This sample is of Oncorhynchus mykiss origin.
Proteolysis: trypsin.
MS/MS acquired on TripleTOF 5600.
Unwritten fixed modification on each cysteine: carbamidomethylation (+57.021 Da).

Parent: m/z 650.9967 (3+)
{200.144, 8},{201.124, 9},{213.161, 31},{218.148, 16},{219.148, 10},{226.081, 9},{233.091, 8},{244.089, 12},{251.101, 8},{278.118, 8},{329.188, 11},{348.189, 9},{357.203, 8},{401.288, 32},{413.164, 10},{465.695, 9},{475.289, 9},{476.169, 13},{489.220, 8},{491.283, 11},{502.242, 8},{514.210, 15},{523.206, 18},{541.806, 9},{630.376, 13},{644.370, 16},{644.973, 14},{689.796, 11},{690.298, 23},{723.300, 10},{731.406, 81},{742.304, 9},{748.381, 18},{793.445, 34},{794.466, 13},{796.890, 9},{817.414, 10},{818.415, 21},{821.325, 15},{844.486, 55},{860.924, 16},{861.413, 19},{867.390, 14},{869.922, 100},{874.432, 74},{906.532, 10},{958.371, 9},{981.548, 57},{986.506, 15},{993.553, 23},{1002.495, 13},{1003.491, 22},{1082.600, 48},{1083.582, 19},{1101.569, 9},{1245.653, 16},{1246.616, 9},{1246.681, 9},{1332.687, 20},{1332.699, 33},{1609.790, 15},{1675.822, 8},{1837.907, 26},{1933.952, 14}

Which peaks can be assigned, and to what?
201.12: internal-LS
213.16: b2
233.09: internal-YS-H2O
251.10: internal-YS
357.20: y7-H2O++
401.29: y3
491.28: y9++
541.81: y10++
644.37: y6
731.41: y7
748.38: y13++
796.89: y14-NH3++
844.49: y8
860.92: y15-H2O++
861.41: y15-NH3++
869.92: y15++
981.55: y9
1082.60: y10
1245.65: y11
1332.69: y12
1609.79: y14
1837.91: y16

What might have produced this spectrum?
IVENYSYTHLSAGDLLR
Certainty: 90%
Other possibilities: -

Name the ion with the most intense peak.
Identity of m/z 869.922: y15++ - the last 15 residues (ENYSYTHLSAGDLLR), charge 2+.

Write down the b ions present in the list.
b2.